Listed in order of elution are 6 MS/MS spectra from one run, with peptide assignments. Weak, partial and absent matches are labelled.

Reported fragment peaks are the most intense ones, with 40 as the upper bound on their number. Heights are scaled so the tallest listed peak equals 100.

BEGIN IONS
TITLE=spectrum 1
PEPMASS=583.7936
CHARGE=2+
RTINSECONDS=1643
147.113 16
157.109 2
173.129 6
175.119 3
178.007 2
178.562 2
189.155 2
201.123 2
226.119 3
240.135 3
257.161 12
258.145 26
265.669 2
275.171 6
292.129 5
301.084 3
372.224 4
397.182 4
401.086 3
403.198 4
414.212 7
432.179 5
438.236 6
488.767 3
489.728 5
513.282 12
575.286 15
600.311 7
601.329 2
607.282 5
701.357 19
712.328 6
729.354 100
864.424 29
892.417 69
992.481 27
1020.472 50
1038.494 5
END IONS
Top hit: RQEVSEYQK
Match confidence: 0.99
Not ruled out: none
Explained peaks:
ion	m/z
y1+	147.11
y2-H2O+	257.16
y2-NH3+	258.15
y2+	275.17
int(YQ)	292.13
b3-NH3+	397.18
b3+	414.21
y3+	438.24
b4+	513.28
precursor-NH3++	575.29
b5+	600.31
a6+	701.36
b6-NH3+	712.33
b6+	729.35
a7+	864.42
b7+	892.42
a8+	992.48
b8+	1020.47

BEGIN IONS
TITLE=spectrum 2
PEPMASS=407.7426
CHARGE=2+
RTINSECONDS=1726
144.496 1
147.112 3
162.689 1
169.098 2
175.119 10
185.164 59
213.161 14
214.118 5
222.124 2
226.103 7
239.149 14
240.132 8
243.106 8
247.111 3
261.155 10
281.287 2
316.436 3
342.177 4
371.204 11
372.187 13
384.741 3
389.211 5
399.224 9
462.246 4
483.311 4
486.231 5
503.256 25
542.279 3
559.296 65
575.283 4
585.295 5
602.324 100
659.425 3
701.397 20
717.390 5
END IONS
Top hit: LVVNQNK
Match confidence: 0.99
Not ruled out: none
Explained peaks:
ion	m/z
y1+	147.11
a2+	185.16
b2+	213.16
int(VN)	214.12
int(NQ)	243.11
y2+	261.16
int(VNQ)	342.18
y3-H2O+	371.20
y3-NH3+	372.19
y3+	389.21
precursor-NH3++	399.22
y4-NH3+	486.23
y4+	503.26
y5-NH3+	585.30
y5+	602.32
y6+	701.40

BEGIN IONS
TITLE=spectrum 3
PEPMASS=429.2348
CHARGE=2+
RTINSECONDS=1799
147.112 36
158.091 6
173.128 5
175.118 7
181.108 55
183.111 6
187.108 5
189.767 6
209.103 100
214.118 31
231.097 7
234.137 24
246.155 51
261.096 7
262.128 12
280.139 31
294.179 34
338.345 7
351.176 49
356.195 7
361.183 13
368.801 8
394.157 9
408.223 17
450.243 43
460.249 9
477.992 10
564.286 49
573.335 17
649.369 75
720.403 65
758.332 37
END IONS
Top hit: HAAAVNFK
Match confidence: 0.99
Not ruled out: none
Explained peaks:
ion	m/z
y1+	147.11
a2+	181.11
b2+	209.10
int(VN)	214.12
b3-H2O+	262.13
b3+	280.14
y2+	294.18
b4+	351.18
int(VNF)	361.18
y3+	408.22
b5+	450.24
b6+	564.29
y6+	649.37
y7+	720.40

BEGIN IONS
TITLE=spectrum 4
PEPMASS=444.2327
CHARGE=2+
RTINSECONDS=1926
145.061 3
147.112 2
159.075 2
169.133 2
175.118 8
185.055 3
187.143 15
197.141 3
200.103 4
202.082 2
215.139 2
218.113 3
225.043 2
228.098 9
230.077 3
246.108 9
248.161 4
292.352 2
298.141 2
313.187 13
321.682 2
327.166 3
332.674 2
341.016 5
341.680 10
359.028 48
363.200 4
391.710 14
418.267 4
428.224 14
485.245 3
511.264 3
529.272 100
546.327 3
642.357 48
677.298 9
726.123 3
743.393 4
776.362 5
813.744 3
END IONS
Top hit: none found

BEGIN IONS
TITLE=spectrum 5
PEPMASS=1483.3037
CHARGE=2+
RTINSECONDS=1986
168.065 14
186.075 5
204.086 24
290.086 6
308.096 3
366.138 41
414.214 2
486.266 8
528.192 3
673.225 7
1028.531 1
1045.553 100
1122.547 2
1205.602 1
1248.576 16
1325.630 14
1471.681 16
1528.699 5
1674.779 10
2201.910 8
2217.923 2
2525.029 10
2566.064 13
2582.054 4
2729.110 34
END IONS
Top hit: unassigned

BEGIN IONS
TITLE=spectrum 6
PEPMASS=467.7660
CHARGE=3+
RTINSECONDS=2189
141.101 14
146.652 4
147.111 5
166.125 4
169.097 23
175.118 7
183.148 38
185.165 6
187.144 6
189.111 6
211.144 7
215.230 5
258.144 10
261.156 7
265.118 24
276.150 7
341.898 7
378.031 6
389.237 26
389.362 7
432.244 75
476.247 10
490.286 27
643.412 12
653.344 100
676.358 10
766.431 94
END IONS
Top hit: no reliable match

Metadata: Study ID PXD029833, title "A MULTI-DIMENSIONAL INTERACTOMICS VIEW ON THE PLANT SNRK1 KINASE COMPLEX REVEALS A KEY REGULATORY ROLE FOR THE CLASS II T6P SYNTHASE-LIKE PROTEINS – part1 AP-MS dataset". This sample is of Arabidopsis thaliana origin. Peptides were produced with trypsin as the protease.